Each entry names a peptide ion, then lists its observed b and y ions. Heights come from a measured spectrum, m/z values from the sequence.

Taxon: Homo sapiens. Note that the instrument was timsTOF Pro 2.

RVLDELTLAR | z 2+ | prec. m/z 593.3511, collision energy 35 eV
[
369.261:8 = b3
460.288:38 = y4
484.288:100 = b4
573.372:63 = y5
613.330:41 = b5
702.414:57 = y6
726.414:36 = b6
817.441:50 = y7
827.462:19 = b7
930.525:21 = y8
940.546:41 = b8
1011.583:61 = b9
1029.594:40 = y9
]

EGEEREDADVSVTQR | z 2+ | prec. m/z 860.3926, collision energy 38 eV
[
445.157:100 = b4
590.326:76 = y5
689.394:10 = y6
875.458:56 = y8
1031.391:85 = b9
1130.460:85 = b10
]

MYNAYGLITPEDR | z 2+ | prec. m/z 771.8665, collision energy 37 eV
[
409.154:38 = b3
480.191:53 = b4
516.241:81 = y4
730.373:79 = y6
813.360:30 = b7
843.457:74 = y7
900.479:100 = y8
1134.579:11 = y10
1248.622:63 = y11
]

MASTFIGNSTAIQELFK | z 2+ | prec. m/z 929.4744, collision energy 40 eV
[
290.117:19 = b3
294.181:65 = y2
391.165:48 = b4
407.265:42 = y3
536.308:84 = y4
538.233:100 = b5
651.317:76 = b6
664.366:62 = y5
708.339:51 = b7
777.451:58 = y6
822.381:55 = b8
848.488:56 = y7
909.413:23 = b9
949.535:43 = y8
1010.461:10 = b10
1036.567:54 = y9
1081.498:4 = b11
1150.610:47 = y10
1194.582:20 = b12
1207.632:75 = y11
1320.716:39 = y12
1322.641:25 = b13
1451.683:19 = b14
1467.784:7 = y13
1564.768:22 = b15
1568.832:10 = y14
]

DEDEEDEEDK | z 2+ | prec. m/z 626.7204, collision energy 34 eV
[
245.077:54 = b2
360.104:51 = b3
391.182:78 = y3
489.146:60 = b4
520.225:41 = y4
618.189:51 = b5
635.252:24 = y5
764.294:64 = y6
893.337:42 = y7
1008.364:100 = y8
]

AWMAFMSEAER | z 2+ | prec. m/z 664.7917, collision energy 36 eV
[
375.199:29 = y3
389.164:23 = b3
460.201:17 = b4
504.241:40 = y4
591.273:40 = y5
607.270:36 = b5
722.314:61 = y6
869.382:73 = y7
940.419:100 = y8
1071.460:59 = y9
]

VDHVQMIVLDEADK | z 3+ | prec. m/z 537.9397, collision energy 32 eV
[
262.140:99 = y2
333.177:34 = y3
352.162:45 = b3
451.230:31 = b4
462.219:45 = y4
577.246:24 = y5
579.289:100 = b5
690.330:46 = y6
710.329:74 = b6
789.399:47 = y7
823.413:27 = b7
922.482:12 = b8
]

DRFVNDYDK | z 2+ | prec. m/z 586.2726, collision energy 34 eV
[
262.140:32 = y2
272.135:28 = b2
419.204:24 = b3
425.203:12 = y3
518.272:18 = b4
540.230:17 = y4
632.315:43 = b5
654.273:11 = y5
747.342:100 = b6
753.341:7 = y6
900.410:21 = y7
910.405:15 = b7
1025.432:23 = b8
]

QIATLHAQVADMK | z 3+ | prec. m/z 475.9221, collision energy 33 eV
[
278.153:100 = y2
393.180:7 = y3
414.235:54 = b4
464.217:23 = y4
592.808:35 = y11²⁺
691.344:70 = y6
735.415:18 = b7
762.381:57 = y7
899.440:35 = y8
1012.524:40 = y9
]

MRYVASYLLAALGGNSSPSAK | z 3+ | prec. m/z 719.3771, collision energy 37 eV
[
402.235:100 = y4
436.210:27 = b7²⁺
451.212:24 = b3
489.267:33 = y5
492.752:33 = b8²⁺
494.757:34 = y11²⁺
549.294:34 = b9²⁺
550.281:28 = b4
576.299:68 = y6
584.813:33 = b10²⁺
586.817:5 = y13²⁺
621.318:21 = b5
690.342:56 = y7
708.350:13 = b6
747.363:33 = y8
804.385:67 = y9
834.432:19 = b16²⁺
853.460:19 = y18²⁺
871.413:22 = b7
917.469:28 = y10
984.497:58 = b8
988.506:39 = y11
1059.543:28 = y12
1097.581:15 = b9
1168.618:26 = b10
1239.655:10 = b11
]

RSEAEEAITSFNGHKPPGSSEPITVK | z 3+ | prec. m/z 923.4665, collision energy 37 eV
[
557.366:92 = y5
620.351:100 = y12²⁺
773.342:75 = b7
774.412:75 = y15²⁺
829.400:71 = b15²⁺
1111.599:56 = y11
]

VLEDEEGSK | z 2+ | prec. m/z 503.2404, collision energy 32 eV
[
234.145:100 = y2
420.209:76 = y4
549.251:82 = y5
664.278:43 = y6
793.321:55 = y7
906.405:8 = y8
]

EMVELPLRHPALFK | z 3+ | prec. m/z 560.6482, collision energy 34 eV
[
294.181:100 = y2
407.265:44 = y3
478.302:69 = y4
539.830:42 = y9²⁺
575.355:18 = y5
596.372:53 = y10²⁺
660.893:54 = y11²⁺
710.427:7 = y12²⁺
767.416:48 = b13²⁺
775.947:35 = y13²⁺
868.515:41 = y7
981.599:36 = y8
1078.652:49 = y9
]